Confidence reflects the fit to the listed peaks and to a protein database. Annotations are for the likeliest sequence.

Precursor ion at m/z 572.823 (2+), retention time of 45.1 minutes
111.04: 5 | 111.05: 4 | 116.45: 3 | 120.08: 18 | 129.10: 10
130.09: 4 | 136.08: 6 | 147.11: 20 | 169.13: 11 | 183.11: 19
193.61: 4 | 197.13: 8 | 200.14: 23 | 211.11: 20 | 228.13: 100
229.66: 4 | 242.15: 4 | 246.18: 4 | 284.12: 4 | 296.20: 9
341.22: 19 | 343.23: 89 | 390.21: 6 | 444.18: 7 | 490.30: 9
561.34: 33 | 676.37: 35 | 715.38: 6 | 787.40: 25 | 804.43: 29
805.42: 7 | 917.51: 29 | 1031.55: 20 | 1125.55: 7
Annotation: 147.11 y(1) +K; 246.18 y(2) +V; 343.23 y(3) +P; 490.30 y(4) +F; 561.34 y(5) +A; 676.37 y(6) +D; 804.43 y(7) +Q; 917.51 y(8) +I; 1031.55 y(9) +N; 228.13 b(2) +IN; 341.22 b(3) +I; 129.10 y(1)-H2O; 130.09 y(1)-NH3; 787.40 y(7)-NH3; 211.11 b(2)-NH3; 200.14 a(2); 169.13 int PV-CO; 197.13 int PV; 242.15 int IQ; 120.08 immonium F
Candidate sequences:
- INIQDAFPVK (near certain)
Mods: none | Molecular formula: C53H85N13O15 | Calculated mass: 1143.6288 Da | From protein: FERM domain-containing protein 6 (FRMD6, Q96NE9) | Observed mass: 1143.631 Da | Order not fixed by the main ion series: none

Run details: The biological source of the sample is Homo sapiens. Precursor fragmentation: HCD.